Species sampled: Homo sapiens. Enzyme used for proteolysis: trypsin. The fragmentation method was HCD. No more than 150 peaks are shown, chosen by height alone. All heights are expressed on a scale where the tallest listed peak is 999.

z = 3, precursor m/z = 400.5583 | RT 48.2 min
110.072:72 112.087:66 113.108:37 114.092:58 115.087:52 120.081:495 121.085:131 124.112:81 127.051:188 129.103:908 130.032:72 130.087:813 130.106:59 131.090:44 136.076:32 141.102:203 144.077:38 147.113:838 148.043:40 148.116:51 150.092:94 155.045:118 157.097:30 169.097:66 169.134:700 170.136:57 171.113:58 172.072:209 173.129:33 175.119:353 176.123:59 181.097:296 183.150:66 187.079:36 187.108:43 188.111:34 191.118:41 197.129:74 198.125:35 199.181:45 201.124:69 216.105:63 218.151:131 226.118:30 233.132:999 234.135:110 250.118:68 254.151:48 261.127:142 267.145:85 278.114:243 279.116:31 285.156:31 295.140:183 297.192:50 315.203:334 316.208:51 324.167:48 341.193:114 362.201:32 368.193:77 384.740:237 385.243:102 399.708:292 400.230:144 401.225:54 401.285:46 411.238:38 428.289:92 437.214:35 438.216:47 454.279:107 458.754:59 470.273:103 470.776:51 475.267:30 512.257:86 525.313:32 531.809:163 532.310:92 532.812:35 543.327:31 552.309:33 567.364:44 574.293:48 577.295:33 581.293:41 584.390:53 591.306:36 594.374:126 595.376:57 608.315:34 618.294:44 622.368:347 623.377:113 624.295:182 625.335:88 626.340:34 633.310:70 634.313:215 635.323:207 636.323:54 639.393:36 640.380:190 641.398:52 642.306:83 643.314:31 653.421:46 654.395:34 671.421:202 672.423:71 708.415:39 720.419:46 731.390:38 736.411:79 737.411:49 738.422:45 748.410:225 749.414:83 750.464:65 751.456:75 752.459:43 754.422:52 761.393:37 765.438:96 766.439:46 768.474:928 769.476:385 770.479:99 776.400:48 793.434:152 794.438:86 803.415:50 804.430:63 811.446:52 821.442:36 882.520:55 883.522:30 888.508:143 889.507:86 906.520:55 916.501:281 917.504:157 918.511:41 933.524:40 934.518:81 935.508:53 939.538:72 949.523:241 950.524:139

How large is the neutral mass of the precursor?
1198.653 Da, from (m/z − 1.00728) × 3.

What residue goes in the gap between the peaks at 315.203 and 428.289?
The spacing of 113.086 matches leucine or isoleucine (L/I), whose residue mass is 113.084.

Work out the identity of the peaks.
y1 147.11
y2 218.15
y3 315.20
y4 428.29
y5 584.39
y6 671.42
y7 768.47
y7(2+) 384.74
y8 882.52
y9 939.54
y9(2+) 470.27
b2 261.13
y1-H2O 129.10
y1-NH3 130.09
y2-NH3 201.12
y3-H2O 297.19
y5-NH3 567.36
y6-NH3 654.40
y7-H2O 750.46
b2-CH4SO 197.13
b3-CH4SO 254.15
b4-CH4SO 368.19
b9-CH4SO 918.51
a2 233.13
LGN internal 285.16
PSR internal 341.19
PSRL internal 454.28
PSRLPA internal 622.37
imm. R-NH3 112.09
y1-H2O iso1 130.11
y1-NH3 iso1 131.09
y1 iso1 148.12
a2 iso1 234.14
y3 iso1 316.21
y7(2+) iso1 385.24
y9(2+) iso1 470.78
PSRLPA internal iso1 623.38
y6 iso1 672.42
y7 iso1 769.48
y7 iso2 770.48
y8 iso1 883.52

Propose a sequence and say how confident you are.
M[Oxidation]LGNPSRLPAK [99%]

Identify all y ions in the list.
y1, y2, y3, y4, y5, y6, y7, y8 and y9.

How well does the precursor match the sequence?
Compared with the calculated m/z (400.5570), the error amounts to +3.2 ppm.

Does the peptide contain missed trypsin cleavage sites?
Missed cleavage count: 1; located after R7.